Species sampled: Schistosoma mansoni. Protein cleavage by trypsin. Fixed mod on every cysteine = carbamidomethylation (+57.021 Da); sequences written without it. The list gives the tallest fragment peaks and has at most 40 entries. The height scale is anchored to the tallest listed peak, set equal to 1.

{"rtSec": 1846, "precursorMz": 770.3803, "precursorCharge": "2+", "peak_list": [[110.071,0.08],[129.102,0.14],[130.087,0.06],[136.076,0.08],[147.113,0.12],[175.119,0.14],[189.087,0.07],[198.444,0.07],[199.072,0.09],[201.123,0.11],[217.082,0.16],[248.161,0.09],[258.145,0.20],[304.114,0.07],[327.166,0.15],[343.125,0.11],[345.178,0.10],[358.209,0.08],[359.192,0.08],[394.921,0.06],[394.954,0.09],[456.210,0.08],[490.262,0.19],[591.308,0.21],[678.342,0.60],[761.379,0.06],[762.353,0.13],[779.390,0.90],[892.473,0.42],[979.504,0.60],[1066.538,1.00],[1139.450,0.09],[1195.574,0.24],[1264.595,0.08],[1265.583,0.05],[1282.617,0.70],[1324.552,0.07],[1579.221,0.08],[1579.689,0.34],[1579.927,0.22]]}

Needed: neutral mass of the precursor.
Neutral mass = 2 × (m/z − 1.00728) = 1538.746 Da.

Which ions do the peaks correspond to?
y1 147.11
y2 248.16
y4 490.26
y5 591.31
y6 678.34
y7 779.39
y8 892.47
y9 979.50
y10 1066.54
y11 1195.57
y12 1282.62
b3 258.15
b4 345.18
y1-18 129.10
y1-17 130.09
y3-18 358.21
y3-17 359.19
y12-18 1264.60
y12-17 1265.58
b4-18 327.17
b5-18 456.21
internal TS 189.09
internal SE-18 199.07
internal IS 201.12
internal SE 217.08
internal SES 304.11

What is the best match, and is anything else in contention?
- SGISESSLTSTNQTK (prob. 99%)

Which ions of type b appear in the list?
b3 and b4.

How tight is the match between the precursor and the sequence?
The theoretical value, m/z 770.3785, yields a relative error of +2.4 ppm.